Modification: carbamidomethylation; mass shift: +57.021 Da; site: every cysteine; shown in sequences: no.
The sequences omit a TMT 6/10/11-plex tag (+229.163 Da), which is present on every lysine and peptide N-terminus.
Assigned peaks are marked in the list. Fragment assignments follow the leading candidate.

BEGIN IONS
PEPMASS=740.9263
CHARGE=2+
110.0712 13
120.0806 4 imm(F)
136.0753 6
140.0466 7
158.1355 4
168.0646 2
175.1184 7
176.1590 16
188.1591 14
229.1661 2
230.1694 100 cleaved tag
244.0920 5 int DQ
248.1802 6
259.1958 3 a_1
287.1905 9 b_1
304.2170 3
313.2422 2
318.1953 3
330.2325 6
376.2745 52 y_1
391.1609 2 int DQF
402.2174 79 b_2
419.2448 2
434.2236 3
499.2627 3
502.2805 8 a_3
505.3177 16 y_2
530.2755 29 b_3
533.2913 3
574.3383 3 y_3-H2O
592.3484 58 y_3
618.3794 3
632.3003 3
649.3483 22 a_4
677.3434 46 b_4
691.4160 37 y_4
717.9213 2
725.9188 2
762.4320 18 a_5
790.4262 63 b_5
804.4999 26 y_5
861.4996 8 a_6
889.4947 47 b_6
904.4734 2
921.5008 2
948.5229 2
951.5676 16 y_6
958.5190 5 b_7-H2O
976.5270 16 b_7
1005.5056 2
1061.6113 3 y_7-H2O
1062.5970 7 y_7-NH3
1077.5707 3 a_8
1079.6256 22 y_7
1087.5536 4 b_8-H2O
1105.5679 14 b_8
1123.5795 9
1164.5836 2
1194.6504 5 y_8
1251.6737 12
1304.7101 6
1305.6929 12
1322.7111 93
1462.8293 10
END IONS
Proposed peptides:
- GDQFLVSEK, 0.99
Molecular formula: C61[13C]8H111N13[15N]2O20
Calculated mass: 1479.8339 Da
Explained intensity: 73%
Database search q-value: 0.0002
Organism: Nematostella vectensis
Residues the ladder does not order: none

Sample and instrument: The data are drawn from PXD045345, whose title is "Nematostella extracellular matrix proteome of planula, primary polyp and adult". Biological source: Nematostella vectensis. Sample details: material: decellularized mesoglea (extracellular matrix). Cleaved with trypsin. Instrument = Q Exactive.